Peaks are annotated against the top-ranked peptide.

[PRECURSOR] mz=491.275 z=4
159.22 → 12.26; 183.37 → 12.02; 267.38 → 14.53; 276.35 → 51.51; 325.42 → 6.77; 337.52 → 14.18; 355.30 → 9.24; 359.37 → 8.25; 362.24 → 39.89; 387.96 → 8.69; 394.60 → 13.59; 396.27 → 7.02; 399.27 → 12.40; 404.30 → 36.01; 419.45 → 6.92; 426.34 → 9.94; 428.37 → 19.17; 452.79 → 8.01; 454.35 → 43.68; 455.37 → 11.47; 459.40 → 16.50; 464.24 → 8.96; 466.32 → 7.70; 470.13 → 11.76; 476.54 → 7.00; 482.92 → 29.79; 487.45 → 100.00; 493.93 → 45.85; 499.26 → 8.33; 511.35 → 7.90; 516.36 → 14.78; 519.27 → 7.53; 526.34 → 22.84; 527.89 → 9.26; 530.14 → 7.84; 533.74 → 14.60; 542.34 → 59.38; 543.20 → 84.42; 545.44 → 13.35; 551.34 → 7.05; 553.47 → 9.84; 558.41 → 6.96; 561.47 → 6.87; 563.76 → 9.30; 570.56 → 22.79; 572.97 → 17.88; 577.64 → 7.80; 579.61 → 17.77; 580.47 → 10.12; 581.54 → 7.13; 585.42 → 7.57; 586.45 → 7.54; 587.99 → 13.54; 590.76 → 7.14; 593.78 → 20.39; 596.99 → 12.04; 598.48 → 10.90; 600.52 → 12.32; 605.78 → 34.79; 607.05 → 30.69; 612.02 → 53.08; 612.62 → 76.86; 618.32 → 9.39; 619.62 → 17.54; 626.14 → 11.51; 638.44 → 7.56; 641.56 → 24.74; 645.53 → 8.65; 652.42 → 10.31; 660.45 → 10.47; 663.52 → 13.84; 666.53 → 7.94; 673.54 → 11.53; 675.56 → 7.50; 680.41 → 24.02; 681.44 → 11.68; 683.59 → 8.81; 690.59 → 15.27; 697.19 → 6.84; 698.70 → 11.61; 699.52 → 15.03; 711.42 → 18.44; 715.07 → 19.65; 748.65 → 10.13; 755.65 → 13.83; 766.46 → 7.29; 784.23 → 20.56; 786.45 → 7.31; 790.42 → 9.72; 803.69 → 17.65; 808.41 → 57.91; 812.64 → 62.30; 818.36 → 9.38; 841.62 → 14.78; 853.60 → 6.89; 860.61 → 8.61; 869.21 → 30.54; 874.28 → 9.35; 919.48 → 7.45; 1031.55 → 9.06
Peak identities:
m/z 276.35: y2 +EK
m/z 545.44: y4 +LR
m/z 673.54: y5 +K
m/z 1031.55: y8 +NED
m/z 516.36: y8(2+)
m/z 572.97: y9(2+) +L
m/z 641.56: y10(2+) +H
m/z 755.65: y12(2+) +ID
m/z 812.64: y13(2+) +N
m/z 542.34: y13(3+)
m/z 869.21: y14(2+) +L
m/z 612.02: y15(3+) +P
m/z 818.36: b7
m/z 587.99: b10(2+) +LNE
m/z 645.53: b11(2+) +D
Candidate: KPLNIDHLNEDKLREK (secure)
Mods: none
Elemental formula: C85H144N26O27
Calculated monoisotopic mass: 1961.0694 Da
Share of listed intensity explained: 22%
Bonds covered: 11 of 15
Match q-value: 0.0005
Source protein: Troponin T, cardiac muscle isoform X2 (TNNT2, A0ABM5G6F5)
Position in protein: 241-256
Protein's organism: Pogona vitticeps
Measured neutral mass: 1961.071 Da
Residues whose order the peaks leave open: I5-D6, N9-E10, L13-R14, E15-K16

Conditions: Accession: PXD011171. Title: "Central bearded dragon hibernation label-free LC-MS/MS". Species of origin: Pogona vitticeps. Peptides were produced with trypsin as the protease. Spectra were acquired on Orbitrap Fusion Lumos. Expect fragment mass errors of up to 0.5 m/z.